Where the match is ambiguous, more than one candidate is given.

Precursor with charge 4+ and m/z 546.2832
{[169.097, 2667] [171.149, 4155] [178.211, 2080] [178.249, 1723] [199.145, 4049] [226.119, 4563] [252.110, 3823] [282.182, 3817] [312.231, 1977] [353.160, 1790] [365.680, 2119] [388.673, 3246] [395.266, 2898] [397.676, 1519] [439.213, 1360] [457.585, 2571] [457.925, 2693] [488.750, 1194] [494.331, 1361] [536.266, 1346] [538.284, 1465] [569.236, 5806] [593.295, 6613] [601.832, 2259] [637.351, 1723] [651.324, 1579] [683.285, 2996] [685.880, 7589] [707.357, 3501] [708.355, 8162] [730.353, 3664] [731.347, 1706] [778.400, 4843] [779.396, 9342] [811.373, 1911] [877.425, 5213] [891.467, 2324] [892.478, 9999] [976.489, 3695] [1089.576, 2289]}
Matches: {"HNTTDDKPALLVFHGGSGSTK": "90%"}
Calculated monoisotopic mass: 2181.0814 Da
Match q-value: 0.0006
From protein: Uncharacterized protein (I4F81_004361, A0ACC3BUR7)
Location: 251-271
Order taken from the database: H1-N2, T4-D5, D6-K7, G16-K21
Fragment matches: 536.266 (y6) | 593.295 (y7) | 730.353 (y8) | 365.680 (y8²⁺) | 877.425 (y9) | 439.213 (y9²⁺) | 976.489 (y10) | 488.750 (y10²⁺) | 1089.576 (y11) | 601.832 (y12²⁺) | 637.351 (y13²⁺) | 685.880 (y14²⁺) | 457.585 (y14³⁺) | 252.110 (b2) | 353.160 (b3) | 569.236 (b5) | 397.676 (b7-H2O²⁺) | 282.182 (internal-PAL) | 395.266 (internal-PALL)

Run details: The sample comes from Pyropia haitanensis. The proteins were cleaved with trypsin. The instrument was Orbitrap Fusion Lumos, and the fragmentation method was HCD.